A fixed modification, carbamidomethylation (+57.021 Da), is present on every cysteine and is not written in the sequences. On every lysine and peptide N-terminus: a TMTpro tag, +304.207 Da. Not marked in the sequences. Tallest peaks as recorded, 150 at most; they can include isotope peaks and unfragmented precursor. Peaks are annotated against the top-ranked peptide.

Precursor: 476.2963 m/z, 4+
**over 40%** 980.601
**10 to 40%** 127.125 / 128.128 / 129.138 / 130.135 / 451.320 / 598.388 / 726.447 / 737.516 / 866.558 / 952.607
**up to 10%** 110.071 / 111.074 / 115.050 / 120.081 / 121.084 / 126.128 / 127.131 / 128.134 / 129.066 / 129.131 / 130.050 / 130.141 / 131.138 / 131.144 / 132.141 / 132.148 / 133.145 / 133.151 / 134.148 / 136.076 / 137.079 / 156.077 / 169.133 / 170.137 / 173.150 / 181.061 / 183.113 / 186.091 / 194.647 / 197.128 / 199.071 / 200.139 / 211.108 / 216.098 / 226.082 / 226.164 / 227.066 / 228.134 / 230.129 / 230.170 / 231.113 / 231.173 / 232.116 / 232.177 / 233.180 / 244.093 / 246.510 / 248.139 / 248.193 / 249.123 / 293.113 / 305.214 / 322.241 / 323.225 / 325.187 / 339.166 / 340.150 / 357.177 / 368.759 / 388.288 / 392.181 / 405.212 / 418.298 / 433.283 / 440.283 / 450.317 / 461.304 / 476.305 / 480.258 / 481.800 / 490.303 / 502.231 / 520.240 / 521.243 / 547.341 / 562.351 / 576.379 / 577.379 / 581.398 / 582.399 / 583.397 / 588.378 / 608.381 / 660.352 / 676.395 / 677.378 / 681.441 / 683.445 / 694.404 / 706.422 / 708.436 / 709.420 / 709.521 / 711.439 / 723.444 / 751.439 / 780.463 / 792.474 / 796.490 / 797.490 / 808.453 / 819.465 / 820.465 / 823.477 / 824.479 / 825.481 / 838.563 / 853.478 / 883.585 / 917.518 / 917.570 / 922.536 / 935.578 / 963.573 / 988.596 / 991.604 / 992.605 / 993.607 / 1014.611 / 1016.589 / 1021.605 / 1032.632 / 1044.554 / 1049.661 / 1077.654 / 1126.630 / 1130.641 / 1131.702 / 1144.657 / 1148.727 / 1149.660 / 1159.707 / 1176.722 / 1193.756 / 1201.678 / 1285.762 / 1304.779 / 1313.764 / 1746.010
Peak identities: 451.320 = y1 +K | 226.164 = y1^2 | 598.388 = y2 +F | 726.447 = y3 +Q | 737.516 = b1 +K | 866.558 = b2 +E | 980.601 = b3 +N | 1077.654 = b4 +P | 1176.722 = b5 +V | 1304.779 = b6 +Q | 708.436 = y3-18 | 709.420 = y3-17 | 963.573 = b3-17 | 481.800 = b3-18^2 | 709.521 = a1 | 838.563 = a2 | 952.607 = a3 | 1049.661 = a4 | 1148.727 = a5 | 169.133 = internal-PV-28 | 197.128 = internal-PV | 200.139 = internal-VQ-28 | 216.098 = internal-EN-28 | 226.082 = internal-EN-18 | 228.134 = internal-VQ | 244.093 = internal-EN | 325.187 = internal-PVQ | 120.081 = F immonium | 305.214 = whole tag | 126.128 = reporter | 127.125 = reporter | 127.131 = reporter | 128.128 = reporter | 128.134 = reporter | 129.131 = reporter | 129.138 = reporter | 130.135 = reporter | 130.141 = reporter | 131.138 = reporter | 131.144 = reporter | 132.141 = reporter | 132.148 = reporter | 133.145 = reporter | 133.151 = reporter | 134.148 = reporter | 121.084 = F immonium M+1 | 170.137 = internal-PV-28 M+1
Leading candidate: KENPVQFK (firm)
PTMs: only the fixed ones
Molecular formula: C69[13C]21H147N15[15N]6O22
Calculated monoisotopic mass: 1901.1556 Da
Error: +0.2 ppm
Matched intensity: 83%
Cleavages seen: 7 of 7
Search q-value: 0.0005
Protein: Ezrin (Ezr, P31977)
Location: 72-79
Order not shown by the fragments: none

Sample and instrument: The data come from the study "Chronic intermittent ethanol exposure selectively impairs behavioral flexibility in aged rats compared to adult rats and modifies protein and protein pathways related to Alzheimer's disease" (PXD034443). The sample was prepared from Rattus norvegicus. Sample conditions: material: hippocampus; time: young adult (8 weeks old at start); tmt mix: ethanol gavage and water gavage rats; fraction: 13. The peptides result from digestion with trypsin. Mass spectrometer used: Q Exactive HF.